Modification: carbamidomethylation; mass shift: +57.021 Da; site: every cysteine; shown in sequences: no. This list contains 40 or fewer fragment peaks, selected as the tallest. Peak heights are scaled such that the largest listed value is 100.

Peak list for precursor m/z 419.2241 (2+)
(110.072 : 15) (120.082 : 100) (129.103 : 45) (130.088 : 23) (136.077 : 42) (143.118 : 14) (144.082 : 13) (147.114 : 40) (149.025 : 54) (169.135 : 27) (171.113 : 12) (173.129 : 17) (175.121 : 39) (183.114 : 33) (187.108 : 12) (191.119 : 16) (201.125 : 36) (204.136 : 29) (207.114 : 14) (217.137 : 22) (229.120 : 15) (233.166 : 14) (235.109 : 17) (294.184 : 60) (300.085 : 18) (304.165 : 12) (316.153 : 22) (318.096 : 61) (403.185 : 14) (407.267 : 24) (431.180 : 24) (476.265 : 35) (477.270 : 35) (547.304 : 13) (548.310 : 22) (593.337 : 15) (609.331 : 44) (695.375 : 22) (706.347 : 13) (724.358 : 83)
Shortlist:
1. LDSDLFK: firm, 99%
Elemental formula: C38H60N8O13
Calculated monoisotopic mass: 836.4280 Da
Error: +6.8 ppm
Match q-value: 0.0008
Observed mass: 836.434 Da
Identified fragments: 120.082 [immonium F] | 724.358 [y6] | 318.096 [internal-DSD] | 294.184 [y2] | 129.103 [y1-H2O] | 609.331 [y5] | 147.114 [y1] | 201.125 [a2] | 431.180 [b4] | 407.267 [y3] | 130.088 [y1-NH3] | 316.153 [b3] | 300.085 [internal-DSD-H2O] | 229.120 [b2] | 403.185 [a4] | 706.347 [y6-H2O]

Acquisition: Protease used: trypsin. Acquisition: HCD on Orbitrap Fusion Lumos.